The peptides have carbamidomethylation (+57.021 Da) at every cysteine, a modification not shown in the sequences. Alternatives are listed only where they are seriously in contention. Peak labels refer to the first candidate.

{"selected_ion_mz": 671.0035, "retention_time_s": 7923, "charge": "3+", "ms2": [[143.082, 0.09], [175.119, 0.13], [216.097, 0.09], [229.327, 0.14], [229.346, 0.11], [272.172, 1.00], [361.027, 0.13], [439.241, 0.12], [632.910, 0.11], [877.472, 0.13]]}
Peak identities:
143.082: b2
175.119: y1
272.172: y2
Candidate: AAAAVGYVGAGTVEFIM(+15.99)DPR (prob. 0.60)
Measured neutral mass: 2009.989 Da

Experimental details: The biological material was derived from Caenorhabditis elegans. Experimental condition: material: whole animals, neuronal proteins labelled by TurboID; genotype: pkc-1(nj3) loss of function; pan-neuronal TurboID; time: young adult; extract: streptavidin-enriched proteins, total peptides. The protease used was trypsin. Run on Q Exactive HF, fragmented with HCD.